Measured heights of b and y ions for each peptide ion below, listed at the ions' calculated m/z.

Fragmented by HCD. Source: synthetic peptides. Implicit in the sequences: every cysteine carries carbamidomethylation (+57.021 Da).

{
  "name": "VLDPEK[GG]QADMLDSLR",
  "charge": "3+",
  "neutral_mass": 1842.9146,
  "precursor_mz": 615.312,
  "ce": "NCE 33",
  "mass_to_charge": [175.119, 213.160, 288.203, 328.187, 375.235, 490.262, 603.346, 645.827, 710.348, 734.387, 758.875, 816.388, 849.413, 920.451, 1048.509, 1290.647],
  "rel_int": [2200, 4800, 700, 3000, 3601, 5298, 5000, 2600, 500, 4900, 10000, 2100, 5000, 6201, 5698, 1100],
  "label": ["y(1)", "b(2)", "y(2)", "b(3)", "y(3)", "y(4)", "y(5)", "y(10)^2", "y(11)^2", "y(6)", "y(12)^2", "y(13)^2", "y(7)", "y(8)", "y(9)", "y(10)"]
}

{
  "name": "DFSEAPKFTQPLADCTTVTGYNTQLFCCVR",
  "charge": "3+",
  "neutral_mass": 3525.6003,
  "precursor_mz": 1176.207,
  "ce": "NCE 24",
  "mass_to_charge": [175.119, 263.103, 274.187, 350.135, 434.218, 479.177, 550.214, 594.249, 599.279, 624.798, 647.267, 681.340, 709.321, 716.859, 741.317, 759.845, 774.372, 775.362, 809.379, 854.401, 859.903, 904.912, 910.427, 922.430, 955.435, 982.460, 1004.970, 1023.478, 1055.494, 1083.507, 1084.004, 1151.537, 1165.536, 1188.543, 1197.550, 1222.557, 1273.081, 1337.110, 1360.614, 1393.653, 1417.635, 1432.711, 1489.204, 1518.683, 1547.738, 1617.751, 1718.799, 1808.816, 1819.847],
  "rel_int": [3420, 789, 1316, 263, 3157, 789, 2368, 7896, 263, 1053, 263, 526, 526, 789, 8423, 1842, 789, 789, 789, 6313, 1316, 789, 263, 789, 789, 3948, 1053, 1316, 2106, 3948, 526, 8423, 2106, 2106, 5791, 526, 526, 526, 3420, 789, 8687, 1842, 526, 10000, 1316, 1578, 526, 263, 526],
  "label": ["y(1)", "b(2)", "y(2)", "b(3)", "y(3)", "b(4)", "b(5)", "y(4)", "y(9)^2", "b(11)^2", "b(6)", "b(12)^2", "y(11)^2", "b(13)^2", "y(5)", "y(12)^2", "b(14)^2", "b(7)", "y(13)^2", "y(6)", "y(14)^2", "b(16)^2", "y(15)^2", "b(8)", "b(17)^2", "y(7)", "b(18)^2", "b(9)", "b(19)^2", "y(8)", "b(20)^2", "b(10)", "b(21)^2", "y(20)^2", "y(9)", "b(22)^2", "b(23)^2", "b(24)^2", "y(10)", "b(25)^2", "y(11)", "b(13)", "y(25)^2", "y(12)", "b(14)", "y(13)", "y(14)", "b(16)", "y(15)"]
}

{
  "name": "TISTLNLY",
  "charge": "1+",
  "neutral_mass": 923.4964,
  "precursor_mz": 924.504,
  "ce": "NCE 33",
  "mass_to_charge": [215.139, 295.165, 302.171, 403.219, 516.303, 630.346, 743.430],
  "rel_int": [10000, 1124, 3372, 3035, 2023, 2585, 3484],
  "label": ["b(2)", "y(2)", "b(3)", "b(4)", "b(5)", "b(6)", "b(7)"]
}

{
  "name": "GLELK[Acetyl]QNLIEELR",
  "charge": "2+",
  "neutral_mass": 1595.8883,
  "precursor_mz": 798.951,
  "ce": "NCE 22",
  "mass_to_charge": [171.113, 175.119, 288.203, 300.155, 413.239, 417.246, 526.311, 546.288, 583.345, 592.835, 649.377, 659.372, 711.404, 713.899, 770.441, 772.456, 825.446, 886.499, 938.531, 1014.558, 1051.615, 1180.657, 1184.663, 1297.747, 1309.700, 1422.784, 1426.790],
  "rel_int": [1600, 2900, 2300, 3501, 2700, 3101, 100, 7300, 5498, 2200, 6899, 4600, 2400, 4099, 300, 2100, 1000, 6001, 2200, 10000, 3000, 1300, 4800, 1700, 1000, 1400, 400],
  "label": ["b(2)", "y(1)", "y(2)", "b(3)", "b(4)", "y(3)", "b(9)^2", "y(4)", "b(5)", "y(9)^2", "y(10)^2", "y(5)", "b(6)", "y(11)^2", "y(12)^2", "y(6)", "b(7)", "y(7)", "b(8)", "y(8)", "b(9)", "b(10)", "y(9)", "y(10)", "b(11)", "b(12)", "y(11)"]
}

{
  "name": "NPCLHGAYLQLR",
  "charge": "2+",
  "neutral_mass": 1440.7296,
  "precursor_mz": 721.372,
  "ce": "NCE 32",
  "mass_to_charge": [175.119, 212.103, 288.203, 372.134, 416.262, 479.267, 485.218, 529.346, 535.809, 615.824, 622.277, 664.351, 679.298, 692.409, 750.335, 763.446, 820.468, 957.526, 1026.483, 1070.611, 1154.541, 1230.641, 1267.625],
  "rel_int": [1100, 700, 300, 2400, 600, 3301, 800, 600, 500, 2800, 900, 5898, 300, 1300, 400, 1500, 9399, 10000, 200, 4900, 200, 1500, 100],
  "label": ["y(1)", "b(2)", "y(2)", "b(3)", "y(3)", "y(8)^2", "b(4)", "y(4)", "y(9)^2", "y(10)^2", "b(5)", "y(11)^2", "b(6)", "y(5)", "b(7)", "y(6)", "y(7)", "y(8)", "b(9)", "y(9)", "b(10)", "y(10)", "b(11)"]
}

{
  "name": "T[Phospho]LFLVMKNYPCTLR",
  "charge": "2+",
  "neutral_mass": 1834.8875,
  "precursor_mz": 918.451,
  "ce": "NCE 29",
  "mass_to_charge": [175.119, 442.174, 591.792, 641.326, 646.334, 697.868, 771.402, 809.397, 827.944, 923.440, 1051.535, 1182.576, 1281.644, 1394.728],
  "rel_int": [1000, 1899, 1400, 1400, 4800, 4399, 3201, 3000, 1500, 9902, 6499, 10000, 5601, 2800],
  "label": ["y(1)", "b(3)", "y(9)^2", "y(10)^2", "y(5)", "y(11)^2", "y(12)^2", "y(6)", "y(13)^2", "y(7)", "y(8)", "y(9)", "y(10)", "y(11)"]
}

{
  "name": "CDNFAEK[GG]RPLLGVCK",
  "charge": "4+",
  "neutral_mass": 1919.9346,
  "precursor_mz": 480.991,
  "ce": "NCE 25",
  "mass_to_charge": [147.113, 232.120, 276.065, 288.662, 307.143, 379.170, 390.108, 393.731, 395.569, 406.212, 438.583, 449.215, 462.262, 463.233, 471.781, 486.910, 511.285, 537.176, 549.300, 568.251, 576.317, 587.642, 592.850, 608.213, 657.372, 673.320, 689.401, 692.890, 737.256, 758.372, 766.424, 786.454, 807.906],
  "rel_int": [600, 300, 1700, 1000, 2700, 300, 3501, 500, 800, 700, 900, 800, 2900, 10000, 2800, 1899, 1300, 6099, 800, 500, 3401, 1300, 4900, 1400, 9702, 1600, 300, 3501, 400, 500, 900, 1000, 400],
  "label": ["y(1)", "y(4)^2", "b(2)", "y(5)^2", "y(2)", "b(8)^3", "b(3)", "y(7)^2", "y(9)^3", "y(3)", "y(10)^3", "b(10)^3", "y(11)^3", "y(4)", "y(8)^2", "b(11)^3", "y(12)^3", "b(4)", "y(13)^3", "b(8)^2", "y(5)", "y(14)^3", "y(9)^2", "b(5)", "y(10)^2", "b(10)^2", "y(6)", "y(11)^2", "b(6)", "b(12)^2", "y(12)^2", "y(7)", "b(13)^2"]
}

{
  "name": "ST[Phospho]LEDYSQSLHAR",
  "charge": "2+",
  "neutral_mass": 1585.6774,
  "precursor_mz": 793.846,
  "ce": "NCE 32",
  "mass_to_charge": [175.119, 246.156, 269.053, 383.215, 481.246, 496.299, 583.331, 603.281, 659.823, 711.390, 798.422, 961.485, 1076.512, 1205.555],
  "rel_int": [1899, 2800, 600, 3401, 700, 1600, 3501, 1000, 1000, 3000, 10000, 7598, 8799, 7002],
  "label": ["y(1)", "y(2)", "b(2)", "y(3)", "y(8)^2", "y(4)", "y(5)", "y(10)^2", "y(11)^2", "y(6)", "y(7)", "y(8)", "y(9)", "y(10)"]
}

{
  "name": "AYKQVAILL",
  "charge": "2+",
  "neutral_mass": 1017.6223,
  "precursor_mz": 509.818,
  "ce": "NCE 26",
  "mass_to_charge": [132.102, 235.108, 245.186, 331.187, 358.270, 363.203, 387.729, 429.307, 444.271, 491.261, 590.330, 661.367, 774.451, 784.529, 887.535],
  "rel_int": [1700, 200, 5098, 900, 200, 100, 1100, 200, 400, 200, 800, 3101, 10000, 800, 2100],
  "label": ["y(1)", "b(2)", "y(2)", "b(6)^2", "y(3)", "b(3)", "b(7)^2", "y(4)", "b(8)^2", "b(4)", "b(5)", "b(6)", "b(7)", "y(7)", "b(8)"]
}

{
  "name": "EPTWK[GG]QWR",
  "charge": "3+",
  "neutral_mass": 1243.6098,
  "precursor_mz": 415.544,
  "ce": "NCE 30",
  "mass_to_charge": [175.119, 361.198, 366.201, 442.717, 459.241, 489.257, 509.764, 558.291, 731.395, 917.474],
  "rel_int": [3101, 6699, 1801, 100, 1100, 10000, 300, 300, 1801, 200],
  "label": ["y(1)", "y(2)", "y(4)^2", "b(6)^2", "y(5)^2", "y(3)", "y(6)^2", "y(7)^2", "y(4)", "y(5)"]
}

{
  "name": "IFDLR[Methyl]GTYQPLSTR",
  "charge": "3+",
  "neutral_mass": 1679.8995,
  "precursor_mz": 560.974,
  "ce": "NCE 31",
  "mass_to_charge": [175.119, 261.160, 276.167, 287.171, 363.199, 376.187, 476.283, 554.793, 573.336, 596.825, 653.367, 659.388, 701.394, 703.377, 710.881, 784.415, 817.457, 864.457, 980.520, 1022.527, 1108.579],
  "rel_int": [400, 800, 200, 1700, 1400, 300, 1000, 100, 10000, 200, 3301, 100, 600, 300, 5000, 3701, 600, 100, 1300, 200, 700],
  "label": ["y(1)", "b(2)", "y(2)", "y(5)^2", "y(3)", "b(3)", "y(4)", "b(9)^2", "y(5)", "y(10)^2", "y(11)^2", "b(5)", "y(6)", "b(12)^2", "y(12)^2", "y(13)^2", "b(7)", "y(7)", "b(8)", "y(9)", "b(9)"]
}